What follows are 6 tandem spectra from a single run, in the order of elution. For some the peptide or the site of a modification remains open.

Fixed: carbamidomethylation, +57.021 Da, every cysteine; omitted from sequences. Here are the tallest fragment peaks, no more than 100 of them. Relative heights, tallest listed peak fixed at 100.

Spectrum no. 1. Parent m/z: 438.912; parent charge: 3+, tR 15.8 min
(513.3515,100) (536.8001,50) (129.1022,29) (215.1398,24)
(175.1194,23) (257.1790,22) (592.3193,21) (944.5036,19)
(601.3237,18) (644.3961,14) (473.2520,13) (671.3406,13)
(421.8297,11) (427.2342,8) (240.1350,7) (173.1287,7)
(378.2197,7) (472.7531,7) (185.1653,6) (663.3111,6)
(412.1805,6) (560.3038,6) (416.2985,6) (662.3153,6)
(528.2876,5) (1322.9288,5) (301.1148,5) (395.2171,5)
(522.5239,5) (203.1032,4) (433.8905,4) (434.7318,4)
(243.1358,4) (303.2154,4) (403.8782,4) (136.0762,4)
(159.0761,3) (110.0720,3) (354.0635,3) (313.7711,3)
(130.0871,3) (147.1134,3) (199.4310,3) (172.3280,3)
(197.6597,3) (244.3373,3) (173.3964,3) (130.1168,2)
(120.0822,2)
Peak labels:
  175.1194 y1 +R
  303.2154 y2 +K
  416.2985 y3 +L
  513.3515 y4 +P
  257.1790 y4^2
  644.3961 y5 +M
  944.5036 y8 +GN(+0.98)Q
  472.7531 y8^2
  536.8001 y9^2 +K
  601.3237 y10^2 +E
  243.1358 b2 +IE
  671.3406 b6
  378.2197 y6-NH3^2
  528.2876 y9-NH3^2
  592.3193 y10-H2O^2
  215.1398 a2
  301.1148 internal GN(+0.98)Q
Possible sequences:
1. IEKGN(+0.98)QMPLKR - 55%
2. IEKGNQ(+0.98)MPLKR - 40%
These differ only in where the modification sits.
From protein: Fasciculation and elongation protein zeta-1 (FEZ1, Q99689)

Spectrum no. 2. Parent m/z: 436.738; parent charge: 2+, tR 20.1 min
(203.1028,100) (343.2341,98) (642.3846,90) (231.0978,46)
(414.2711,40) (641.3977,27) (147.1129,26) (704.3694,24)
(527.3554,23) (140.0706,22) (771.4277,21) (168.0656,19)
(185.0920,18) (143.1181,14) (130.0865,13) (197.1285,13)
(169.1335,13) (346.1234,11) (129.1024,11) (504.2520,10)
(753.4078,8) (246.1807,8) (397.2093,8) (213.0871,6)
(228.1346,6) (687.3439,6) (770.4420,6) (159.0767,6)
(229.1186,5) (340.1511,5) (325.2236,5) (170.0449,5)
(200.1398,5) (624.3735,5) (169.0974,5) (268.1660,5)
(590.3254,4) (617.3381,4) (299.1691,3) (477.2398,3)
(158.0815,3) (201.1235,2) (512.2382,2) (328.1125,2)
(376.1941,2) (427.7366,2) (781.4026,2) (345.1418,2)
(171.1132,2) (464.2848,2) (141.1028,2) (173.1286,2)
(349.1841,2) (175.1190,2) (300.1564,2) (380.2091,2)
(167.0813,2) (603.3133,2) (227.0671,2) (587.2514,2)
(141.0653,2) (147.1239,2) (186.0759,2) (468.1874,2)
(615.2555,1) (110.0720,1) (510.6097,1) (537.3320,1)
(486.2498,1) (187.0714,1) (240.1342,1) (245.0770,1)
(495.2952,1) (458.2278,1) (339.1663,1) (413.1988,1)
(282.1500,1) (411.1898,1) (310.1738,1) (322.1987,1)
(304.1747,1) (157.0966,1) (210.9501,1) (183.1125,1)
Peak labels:
  147.1129 y1 +K
  246.1807 y2 +V
  343.2341 y3 +P
  414.2711 y4 +A
  527.3554 y5 +L
  642.3846 y6 +N(+0.98)
  771.4277 y7 +E
  231.0978 b2 +TE
  346.1234 b3 +N(+0.98)
  129.1024 y1-H2O
  130.0865 y1-NH3
  325.2236 y3-H2O
  753.4078 y7-H2O
  213.0871 b2-H2O
  328.1125 b3-H2O
  512.2382 b5-H2O
  203.1028 a2
  427.7366 parent-H2O^2
  141.1028 internal AP-CO
  169.0974 internal AP
  169.1335 internal PV-CO
  197.1285 internal PV
  201.1235 internal N(+0.98)L-CO
  227.0671 internal EN(+0.98)-H2O
  229.1186 internal N(+0.98)L
  245.0770 internal EN(+0.98)
  268.1660 internal APV
  300.1564 internal N(+0.98)LA
  397.2093 internal N(+0.98)LAP
Possible sequences:
1. TEN(+0.98)LAPVK - 90%
From protein: Fasciculation and elongation protein zeta-1 (FEZ1, Q99689)

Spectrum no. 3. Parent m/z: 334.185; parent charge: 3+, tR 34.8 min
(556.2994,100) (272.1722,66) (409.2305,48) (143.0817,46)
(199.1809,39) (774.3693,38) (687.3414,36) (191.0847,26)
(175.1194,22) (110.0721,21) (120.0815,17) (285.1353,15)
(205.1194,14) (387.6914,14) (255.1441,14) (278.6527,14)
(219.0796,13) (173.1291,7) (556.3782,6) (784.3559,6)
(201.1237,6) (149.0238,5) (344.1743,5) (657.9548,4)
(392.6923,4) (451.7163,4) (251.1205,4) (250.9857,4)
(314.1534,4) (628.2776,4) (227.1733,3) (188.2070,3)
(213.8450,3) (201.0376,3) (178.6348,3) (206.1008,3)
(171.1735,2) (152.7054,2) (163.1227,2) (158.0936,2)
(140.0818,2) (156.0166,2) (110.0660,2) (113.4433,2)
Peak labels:
  175.1194 y1 +R
  272.1722 y2 +P
  409.2305 y3 +H
  205.1194 y3^2
  556.2994 y4 +F
  278.6527 y4^2
  687.3414 y5 +M
  344.1743 y5^2
  774.3693 y6 +S
  387.6914 y6^2
  227.1733 b2 +LL
  158.0936 y1-NH3
  255.1441 y2-NH3
  199.1809 a2
  173.1291 internal LS-CO
  191.0847 internal SM-CO
  201.1237 internal LS
  219.0796 internal SM
  285.1353 internal FH
  110.0721 imm H
  120.0815 imm F
Possible sequences:
1. LLSMFHPR - 99%
From protein: Selenoprotein N (SELENON, Q9NZV5)

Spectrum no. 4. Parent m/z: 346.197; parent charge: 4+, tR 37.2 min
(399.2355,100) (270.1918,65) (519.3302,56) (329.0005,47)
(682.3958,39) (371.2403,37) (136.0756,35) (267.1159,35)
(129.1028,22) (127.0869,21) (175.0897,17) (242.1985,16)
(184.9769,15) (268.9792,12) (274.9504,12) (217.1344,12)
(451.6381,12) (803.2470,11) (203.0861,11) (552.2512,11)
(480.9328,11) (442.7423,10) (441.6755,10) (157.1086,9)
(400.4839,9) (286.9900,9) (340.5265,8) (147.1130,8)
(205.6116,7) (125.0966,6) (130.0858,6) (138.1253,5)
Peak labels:
  147.1130 y1 +K
  519.3302 y4 +PFK
  682.3958 y5 +Y
  442.7423 y7^2 +AM
  270.1918 b2 +RL
  399.2355 b3 +E
  129.1028 y1-H2O
  130.0858 y1-NH3
  127.0869 b2-NH3^2
  242.1985 a2
  371.2403 a3
  175.0897 internal AM-CO
  203.0861 internal AM
  136.0756 imm Y
Possible sequences:
1. RLEVAMYPFKK - 99%
From protein: Selenoprotein N (SELENON, Q9NZV5)

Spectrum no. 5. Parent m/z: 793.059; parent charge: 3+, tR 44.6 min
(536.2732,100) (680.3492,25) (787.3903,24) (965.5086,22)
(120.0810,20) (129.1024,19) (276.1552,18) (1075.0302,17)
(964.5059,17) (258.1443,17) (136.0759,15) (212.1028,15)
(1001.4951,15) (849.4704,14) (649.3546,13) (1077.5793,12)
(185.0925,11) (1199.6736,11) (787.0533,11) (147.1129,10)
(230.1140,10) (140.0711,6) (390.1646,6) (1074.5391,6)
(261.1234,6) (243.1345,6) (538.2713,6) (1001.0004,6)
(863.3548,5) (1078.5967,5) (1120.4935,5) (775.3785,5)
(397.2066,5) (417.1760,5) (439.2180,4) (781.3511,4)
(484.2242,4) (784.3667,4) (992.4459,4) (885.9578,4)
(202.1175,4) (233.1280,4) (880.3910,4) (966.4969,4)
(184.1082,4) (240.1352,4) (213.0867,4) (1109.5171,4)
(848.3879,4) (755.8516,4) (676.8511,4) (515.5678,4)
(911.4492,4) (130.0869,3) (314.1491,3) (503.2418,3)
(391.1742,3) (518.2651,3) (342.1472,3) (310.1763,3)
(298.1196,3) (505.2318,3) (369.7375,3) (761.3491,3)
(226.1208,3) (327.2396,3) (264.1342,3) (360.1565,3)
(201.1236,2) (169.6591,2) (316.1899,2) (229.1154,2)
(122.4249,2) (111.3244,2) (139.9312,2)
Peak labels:
  147.1129 y1 +K
  276.1552 y2 +E
  439.2180 y3 +Y
  536.2732 y4 +P
  649.3546 y5 +I
  849.4704 y7 +TV
  964.5059 y8 +N(+0.98)
  1077.5793 y9 +L
  1001.0004 y18^2
  1074.5391 y19^2 +F
  230.1140 b2 +QT
  505.2318 b10^2
  129.1024 y1-H2O
  130.0869 y1-NH3
  258.1443 y2-H2O
  518.2651 y4-H2O
  212.1028 b2-H2O
  213.0867 b2-NH3
  360.1565 b3-NH3
  417.1760 b4-NH3
  863.3548 b9-H2O
  992.4459 b10-NH3
  1120.4935 b11-NH3
  755.8516 b14-H2O^2
  202.1175 a2
  787.0533 parent-H2O^3
  787.3903 parent-NH3^3
  201.1236 internal TV
  233.1280 internal PY-CO
  261.1234 internal PY
  390.1646 internal PYE
  120.0810 imm F
  136.0759 imm Y
Possible sequences:
1. QTFGSSGTDKQYLN(+0.98)TVIPYEK - 99%
From protein: Fasciculation and elongation protein zeta-1 (FEZ1, Q99689)

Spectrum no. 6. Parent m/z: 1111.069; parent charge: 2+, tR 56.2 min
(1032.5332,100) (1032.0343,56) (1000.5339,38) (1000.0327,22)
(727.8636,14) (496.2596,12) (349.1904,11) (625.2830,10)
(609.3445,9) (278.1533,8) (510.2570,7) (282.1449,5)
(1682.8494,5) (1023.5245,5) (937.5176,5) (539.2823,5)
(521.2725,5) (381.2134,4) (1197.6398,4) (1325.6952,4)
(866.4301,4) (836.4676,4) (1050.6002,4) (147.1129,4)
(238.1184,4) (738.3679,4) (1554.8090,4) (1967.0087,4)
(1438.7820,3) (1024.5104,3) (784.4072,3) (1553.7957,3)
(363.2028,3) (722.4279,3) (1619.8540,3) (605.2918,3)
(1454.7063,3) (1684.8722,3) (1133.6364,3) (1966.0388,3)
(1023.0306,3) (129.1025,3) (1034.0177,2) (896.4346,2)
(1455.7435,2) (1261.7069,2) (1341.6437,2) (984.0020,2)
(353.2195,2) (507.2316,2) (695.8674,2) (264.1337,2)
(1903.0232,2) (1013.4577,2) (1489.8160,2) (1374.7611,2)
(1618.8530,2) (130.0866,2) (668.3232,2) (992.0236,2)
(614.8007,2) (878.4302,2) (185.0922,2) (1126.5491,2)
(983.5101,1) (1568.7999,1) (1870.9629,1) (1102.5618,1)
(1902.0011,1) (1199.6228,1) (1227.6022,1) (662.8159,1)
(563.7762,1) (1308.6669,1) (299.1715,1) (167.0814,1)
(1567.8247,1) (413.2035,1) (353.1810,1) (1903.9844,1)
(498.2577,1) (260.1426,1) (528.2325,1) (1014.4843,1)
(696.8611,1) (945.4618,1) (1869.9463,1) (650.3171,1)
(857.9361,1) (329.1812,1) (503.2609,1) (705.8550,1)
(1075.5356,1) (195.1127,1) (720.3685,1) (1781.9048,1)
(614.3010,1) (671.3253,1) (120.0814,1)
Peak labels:
  147.1129 y1 +K
  278.1533 y2 +M
  349.1904 y3 +A
  496.2596 y4 +F
  609.3445 y5 +L
  722.4279 y6 +I
  836.4676 y7 +N
  937.5176 y8 +T
  1050.6002 y9 +L
  1197.6398 y10 +M(+15.99)
  1325.6952 y11 +Q
  1438.7820 y12 +L
  1553.7957 y13 +D
  1682.8494 y14 +E
  1781.9048 y15 +V
  983.5101 y17^2 +PS
  1032.0343 y18^2 +P
  1075.5356 y19^2 +S
  353.1810 b4
  539.2823 b6 +SV
  668.3232 b7 +E
  896.4346 b9 +DL
  129.1025 y1-H2O
  130.0866 y1-NH3
  260.1426 y2-H2O
  1133.6364 y10-CH4SO
  1308.6669 y11-NH3
  1489.8160 y13-CH4SO
  1618.8530 y14-CH4SO
  1902.0011 y17-CH4SO
  1000.0327 y18-CH4SO^2
  1023.0306 y18-H2O^2
  1023.5245 y18-NH3^2
  238.1184 b3-H2O
  521.2725 b6-H2O
  650.3171 b7-H2O
  878.4302 b9-H2O
  1102.5618 parent-NH3^2
  264.1337 internal SPP-H2O
  282.1449 internal SPP
  329.1812 internal LTN
  381.2134 internal PPSV
  413.2035 internal PSVE
  510.2570 internal PPSVE
  528.2325 internal PSVED
  625.2830 internal PPSVED
  120.0814 imm F
  1000.5339 y18-CH4SO^2 isotope
  1032.5332 y18^2 isotope
  1554.8090 y13 isotope
  1619.8540 y14-CH4SO isotope
Possible sequences:
1. ASPPSVEDLQM(+15.99)LTNILFAMK - 99%
From protein: Fasciculation and elongation protein zeta-1 (FEZ1, Q99689)

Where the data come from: Material from Homo sapiens was analysed. The enzyme used for digestion was trypsin. The fragments were produced by HCD.